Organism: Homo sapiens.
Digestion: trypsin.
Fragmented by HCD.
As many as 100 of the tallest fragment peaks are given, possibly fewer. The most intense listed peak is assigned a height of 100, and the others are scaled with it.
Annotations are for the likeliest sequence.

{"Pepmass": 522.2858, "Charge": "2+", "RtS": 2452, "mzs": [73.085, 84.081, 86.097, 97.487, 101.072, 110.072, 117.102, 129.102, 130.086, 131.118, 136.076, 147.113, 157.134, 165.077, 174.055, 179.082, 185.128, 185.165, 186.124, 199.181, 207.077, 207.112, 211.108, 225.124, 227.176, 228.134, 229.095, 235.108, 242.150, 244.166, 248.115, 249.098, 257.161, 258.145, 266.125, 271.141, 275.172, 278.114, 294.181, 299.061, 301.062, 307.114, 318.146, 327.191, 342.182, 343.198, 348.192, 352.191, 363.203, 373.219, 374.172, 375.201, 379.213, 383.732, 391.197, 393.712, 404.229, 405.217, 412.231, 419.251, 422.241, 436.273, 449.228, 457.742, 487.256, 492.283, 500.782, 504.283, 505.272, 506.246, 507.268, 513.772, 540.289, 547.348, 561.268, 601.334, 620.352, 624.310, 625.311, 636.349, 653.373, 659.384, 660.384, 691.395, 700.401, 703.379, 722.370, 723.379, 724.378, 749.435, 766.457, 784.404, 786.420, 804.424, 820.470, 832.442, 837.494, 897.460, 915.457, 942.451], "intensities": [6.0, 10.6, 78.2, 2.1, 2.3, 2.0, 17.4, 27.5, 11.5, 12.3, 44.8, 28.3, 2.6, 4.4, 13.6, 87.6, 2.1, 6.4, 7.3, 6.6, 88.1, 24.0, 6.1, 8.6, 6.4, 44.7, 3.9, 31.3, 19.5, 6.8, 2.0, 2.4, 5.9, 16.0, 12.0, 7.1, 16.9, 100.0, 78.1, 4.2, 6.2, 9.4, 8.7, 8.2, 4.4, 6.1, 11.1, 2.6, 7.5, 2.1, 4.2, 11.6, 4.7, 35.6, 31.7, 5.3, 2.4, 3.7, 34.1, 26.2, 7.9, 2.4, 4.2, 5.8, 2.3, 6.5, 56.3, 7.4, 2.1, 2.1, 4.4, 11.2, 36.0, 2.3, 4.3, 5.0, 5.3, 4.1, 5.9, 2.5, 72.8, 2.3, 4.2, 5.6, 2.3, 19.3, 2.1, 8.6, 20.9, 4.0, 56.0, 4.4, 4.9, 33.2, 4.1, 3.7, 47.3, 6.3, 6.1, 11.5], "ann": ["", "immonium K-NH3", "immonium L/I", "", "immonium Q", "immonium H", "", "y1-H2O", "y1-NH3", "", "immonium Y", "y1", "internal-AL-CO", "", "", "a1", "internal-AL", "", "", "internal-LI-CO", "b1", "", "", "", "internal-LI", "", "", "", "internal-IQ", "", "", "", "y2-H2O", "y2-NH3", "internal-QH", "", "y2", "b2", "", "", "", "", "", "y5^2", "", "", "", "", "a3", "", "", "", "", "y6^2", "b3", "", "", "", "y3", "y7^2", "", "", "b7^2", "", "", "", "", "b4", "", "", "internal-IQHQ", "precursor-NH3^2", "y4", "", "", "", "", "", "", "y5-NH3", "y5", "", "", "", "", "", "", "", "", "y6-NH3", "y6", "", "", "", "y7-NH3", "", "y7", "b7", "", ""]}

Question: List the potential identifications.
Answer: (+43.01)-YALIQHQK
Confidence in the match: 99%